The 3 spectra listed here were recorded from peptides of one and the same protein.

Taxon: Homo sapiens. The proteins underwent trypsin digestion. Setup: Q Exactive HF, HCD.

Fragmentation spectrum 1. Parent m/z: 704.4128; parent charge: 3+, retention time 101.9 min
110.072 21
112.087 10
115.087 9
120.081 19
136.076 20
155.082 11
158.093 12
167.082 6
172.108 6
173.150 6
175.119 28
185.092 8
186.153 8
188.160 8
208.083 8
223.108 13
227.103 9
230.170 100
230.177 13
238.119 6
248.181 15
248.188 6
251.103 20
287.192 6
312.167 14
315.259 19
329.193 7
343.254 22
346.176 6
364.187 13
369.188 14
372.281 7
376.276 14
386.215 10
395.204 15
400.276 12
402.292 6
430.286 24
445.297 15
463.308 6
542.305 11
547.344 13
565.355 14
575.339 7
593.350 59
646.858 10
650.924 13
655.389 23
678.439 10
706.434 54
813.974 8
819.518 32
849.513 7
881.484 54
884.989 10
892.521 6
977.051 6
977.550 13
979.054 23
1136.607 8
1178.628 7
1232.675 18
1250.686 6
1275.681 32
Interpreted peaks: 112.087 -> immonium R-NH3, 136.076 -> immonium Y, 155.082 -> internal GP, 158.093 -> y(1)-NH3, 167.082 -> internal PS-H2O, 175.119 -> y(1), 185.092 -> internal PS, 223.108 -> internal SY-CO, 227.103 -> internal PE, 230.170 -> tag ion, 251.103 -> internal SY, 312.167 -> y(3)-NH3, 315.259 -> a(1), 329.193 -> y(3), 343.254 -> b(1), 346.176 -> internal SYL-H2O, 364.187 -> internal SYL, 369.188 -> y(4)-NH3, 386.215 -> y(4), 402.292 -> a(2), 430.286 -> b(2), 542.305 -> y(6), 565.355 -> a(3), 575.339 -> b(3)-H2O, 593.350 -> b(3), 646.858 -> y(13)++, 655.389 -> y(7), 678.439 -> a(4), 706.434 -> b(4), 813.974 -> b(13)++, 819.518 -> b(5), 881.484 -> y(9), 884.989 -> y(17)++, 1178.628 -> y(12)-NH3, 1275.681 -> y(13)-NH3
Match: (tmt)-LSYLLPSARPELGVGPGR
Posterior probability: 99%
Runners-up: none

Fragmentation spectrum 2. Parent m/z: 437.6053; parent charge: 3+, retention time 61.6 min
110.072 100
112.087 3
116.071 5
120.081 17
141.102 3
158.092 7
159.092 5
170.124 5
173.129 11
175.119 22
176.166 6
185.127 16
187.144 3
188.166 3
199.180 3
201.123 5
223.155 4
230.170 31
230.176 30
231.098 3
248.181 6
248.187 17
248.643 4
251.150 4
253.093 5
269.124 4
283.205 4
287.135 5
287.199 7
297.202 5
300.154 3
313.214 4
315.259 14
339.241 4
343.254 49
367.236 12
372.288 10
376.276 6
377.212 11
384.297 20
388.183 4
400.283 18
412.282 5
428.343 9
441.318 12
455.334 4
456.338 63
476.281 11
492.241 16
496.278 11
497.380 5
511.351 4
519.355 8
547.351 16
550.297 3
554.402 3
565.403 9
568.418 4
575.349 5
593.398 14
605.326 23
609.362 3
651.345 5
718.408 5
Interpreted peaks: 110.072 -> immonium H, 112.087 -> immonium R-NH3, 158.092 -> y(1)-NH3, 173.129 -> internal LS-CO, 175.119 -> y(1), 201.123 -> internal LS, 223.155 -> internal IH-CO, 230.170 -> tag ion, 231.098 -> internal TE, 251.150 -> internal IH, 287.135 -> y(2)-NH3, 297.202 -> b(3)++, 315.259 -> a(1), 343.254 -> b(1), 388.183 -> y(3)-NH3, 428.343 -> a(2), 456.338 -> b(2), 492.241 -> y(4), 565.403 -> a(3), 593.398 -> b(3), 605.326 -> y(5), 718.408 -> y(6)
Match: (tmt)-LIHILSTER
Posterior probability: 99%
Runners-up: none

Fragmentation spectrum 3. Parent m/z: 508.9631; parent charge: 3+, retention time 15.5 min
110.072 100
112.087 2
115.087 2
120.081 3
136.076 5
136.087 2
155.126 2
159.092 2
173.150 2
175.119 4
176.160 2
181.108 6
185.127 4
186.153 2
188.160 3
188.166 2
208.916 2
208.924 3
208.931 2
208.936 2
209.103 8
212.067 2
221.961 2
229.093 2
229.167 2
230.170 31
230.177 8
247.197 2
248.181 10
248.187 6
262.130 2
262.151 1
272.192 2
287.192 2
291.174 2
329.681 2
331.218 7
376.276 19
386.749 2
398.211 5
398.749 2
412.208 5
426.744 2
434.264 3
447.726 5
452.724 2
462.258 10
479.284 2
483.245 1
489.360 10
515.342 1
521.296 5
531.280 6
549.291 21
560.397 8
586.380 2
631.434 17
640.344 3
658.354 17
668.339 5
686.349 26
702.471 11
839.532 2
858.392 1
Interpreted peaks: 110.072 -> immonium H, 181.108 -> internal HA-CO, 185.127 -> internal AL, 209.103 -> internal HA, 230.170 -> tag ion, 272.192 -> y(3)-NH3++, 331.218 -> b(1), 376.276 -> y(1), 412.208 -> b(5)++, 434.264 -> a(2), 447.726 -> b(6)++, 462.258 -> b(2), 483.245 -> b(7)++, 489.360 -> y(2), 521.296 -> a(3), 531.280 -> b(3)-H2O, 549.291 -> b(3), 560.397 -> y(3), 631.434 -> y(4), 658.354 -> a(4), 668.339 -> b(4)-H2O, 686.349 -> b(4), 702.471 -> y(5), 839.532 -> y(6)
Match: (tmt)-TMSHHAAALK(tmt)
Posterior probability: 99%
Runners-up: none

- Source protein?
  Dual E2 ubiquitin-conjugating enzyme/E3 ubiquitin-protein ligase BIRC6 (BIRC6, Q9NR09).